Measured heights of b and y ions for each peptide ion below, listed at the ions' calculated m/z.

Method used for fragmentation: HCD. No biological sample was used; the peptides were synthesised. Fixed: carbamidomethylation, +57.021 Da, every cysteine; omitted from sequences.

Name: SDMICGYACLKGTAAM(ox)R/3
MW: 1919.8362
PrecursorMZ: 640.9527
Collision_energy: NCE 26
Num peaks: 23
175.119 2 y1
203.066 6 b2
334.107 24 b3
375.700 1 y7(2+)
393.191 1 y3
432.242 1 y8(2+)
447.191 6 b4
464.229 1 y4
512.257 2 y9(2+)
547.776 5 y10(2+)
607.221 1 b5
622.298 7 y6
629.308 5 y11(2+)
657.818 31 y12(2+)
729.315 4 b13(2+)
737.834 100 y13(2+)
750.393 2 y7
794.376 28 y14(2+)
859.896 7 y15(2+)
863.477 1 y8
917.409 1 y16(2+)
1023.507 1 y9
1094.545 1 y10

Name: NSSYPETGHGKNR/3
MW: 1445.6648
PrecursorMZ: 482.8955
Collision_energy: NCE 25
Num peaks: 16
175.119 1 y1
202.082 15 b2
289.114 1 b3
385.207 4 y7(2+)
449.728 2 y8(2+)
452.178 1 b4
474.278 2 y4
498.254 100 y9(2+)
579.786 33 y10(2+)
611.337 1 y5
623.302 58 y11(2+)
666.818 15 y12(2+)
668.359 1 y6
769.406 3 y7
898.449 1 y8
995.502 3 y9

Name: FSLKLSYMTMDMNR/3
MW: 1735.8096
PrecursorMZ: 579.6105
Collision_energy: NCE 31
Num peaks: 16
175.119 19 y1
235.108 16 b2
289.162 4 y2
420.202 57 y3
476.287 3 b4
535.229 100 y4
589.371 5 b5
666.270 89 y5
676.403 13 b6
751.862 3 y12(2+)
767.317 98 y6
839.466 47 b7
898.358 13 y7
970.507 20 b8
1071.554 9 b9
1261.537 4 y10

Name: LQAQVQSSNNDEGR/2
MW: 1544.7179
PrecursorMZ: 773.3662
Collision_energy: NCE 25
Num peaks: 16
232.140 9 y2
242.150 74 b2
313.187 35 b3
361.183 11 y3
441.246 30 b4
540.314 45 b5
652.795 32 y12(2+)
668.373 20 b6
704.296 11 y6
716.824 11 y13(2+)
791.328 30 y7
878.360 71 y8
1006.418 100 y9
1105.487 53 y10
1233.545 14 y11
1304.583 71 y12

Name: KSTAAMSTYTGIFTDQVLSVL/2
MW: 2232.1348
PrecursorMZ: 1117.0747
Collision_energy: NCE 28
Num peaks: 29
132.102 1 y1
216.134 4 b2
231.170 20 y2
317.182 4 b3
318.202 9 y3
388.219 15 b4
431.286 22 y4
459.256 28 b5
530.355 5 y5
550.258 3 b11(2+)
590.297 51 b6
606.800 11 b12(2+)
658.413 3 y6
677.329 23 b7
680.334 17 b13(2+)
730.858 20 b14(2+)
778.376 30 b8
788.372 33 b15(2+)
852.401 80 b16(2+)
901.935 100 b17(2+)
941.440 39 b9
958.477 12 b18(2+)
1001.993 13 b19(2+)
1021.556 6 y9
1042.487 40 b10
1051.527 6 b20(2+)
1099.509 18 b11
1212.593 73 b12
1359.661 20 b13

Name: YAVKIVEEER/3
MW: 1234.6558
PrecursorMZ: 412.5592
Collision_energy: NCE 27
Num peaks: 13
175.119 24 y1
235.108 20 b2
304.162 16 y2
433.204 18 y3
451.751 50 y7(2+)
501.285 52 y8(2+)
531.279 100 b9(2+)
536.803 96 y9(2+)
562.247 33 y4
575.355 8 b5
661.315 43 y5
774.399 48 y6
902.494 7 y7

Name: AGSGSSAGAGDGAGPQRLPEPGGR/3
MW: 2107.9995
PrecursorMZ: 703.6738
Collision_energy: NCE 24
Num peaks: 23
129.066 2 b2
175.119 2 y1
216.098 4 b3
273.119 3 b4
360.151 6 b5
386.215 6 y4
447.183 3 b6
518.221 8 b7
553.807 2 y10(2+)
575.242 3 b8
582.318 8 y11(2+)
612.310 7 y6
646.347 16 y13(2+)
732.371 40 y15(2+)
749.356 3 b18(2+)
767.890 15 y16(2+)
796.400 100 y17(2+)
831.919 45 y18(2+)
862.403 14 b20(2+)
875.435 40 y19(2+)
918.951 14 y20(2+)
947.462 7 y21(2+)
990.978 4 y22(2+)

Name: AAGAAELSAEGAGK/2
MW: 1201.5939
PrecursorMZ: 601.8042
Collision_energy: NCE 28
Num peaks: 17
143.081 35 b2
147.113 44 y1
200.103 64 b3
204.134 14 y2
271.140 58 b4
332.193 12 y4
342.177 33 b5
461.235 22 y5
471.220 17 b6
530.767 18 y12(2+)
532.273 40 y6
566.286 13 y13(2+)
619.305 87 y7
732.389 80 y8
861.431 92 y9
932.468 100 y10
1060.527 45 y12